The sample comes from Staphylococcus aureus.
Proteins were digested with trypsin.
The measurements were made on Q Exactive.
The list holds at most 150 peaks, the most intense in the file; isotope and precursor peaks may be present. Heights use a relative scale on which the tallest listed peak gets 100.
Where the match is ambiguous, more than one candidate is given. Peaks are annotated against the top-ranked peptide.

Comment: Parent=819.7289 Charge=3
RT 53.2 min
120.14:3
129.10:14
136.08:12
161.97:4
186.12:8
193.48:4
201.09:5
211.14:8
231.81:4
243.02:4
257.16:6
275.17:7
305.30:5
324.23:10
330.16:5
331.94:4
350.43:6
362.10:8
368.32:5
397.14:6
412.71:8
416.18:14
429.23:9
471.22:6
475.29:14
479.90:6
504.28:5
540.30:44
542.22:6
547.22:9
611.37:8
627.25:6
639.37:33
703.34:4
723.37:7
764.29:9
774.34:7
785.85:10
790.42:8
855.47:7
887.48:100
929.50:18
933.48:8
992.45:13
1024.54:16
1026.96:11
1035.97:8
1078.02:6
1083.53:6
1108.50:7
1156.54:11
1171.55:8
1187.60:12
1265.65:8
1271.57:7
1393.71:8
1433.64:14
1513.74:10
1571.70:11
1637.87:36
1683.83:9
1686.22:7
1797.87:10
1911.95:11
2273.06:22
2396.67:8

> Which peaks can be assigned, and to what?
275.17: y2 +QK
475.29: y4 +SI
790.42: y7 +SVE
887.48: y8 +P
1024.54: y9 +H
1187.60: y10 +Y
1513.74: y12 +YY
1683.83: y14 +GI
1797.87: y15 +N
186.12: b2 +GK
416.18: b4 +DD
547.22: b5 +M
774.34: b7 +LN
1433.64: b12
785.85: b13²⁺ +H
129.10: y1-H2O
257.16: y2-H2O
1026.96: b18-NH3²⁺
330.16: int. ESI
362.10: int. DDM
429.23: int. VESI
627.25: int. YYYH
136.08: Imm-Y

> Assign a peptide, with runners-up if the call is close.
GKDDMLNGIYYYHPSVESIQK (confident, 99%)

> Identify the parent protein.
Cell envelope-related function transcriptional attenuator common domain-containing protein (ywtF, A0A380DPA3), residues 282 to 302 (not unique: other genes encoding it, 6).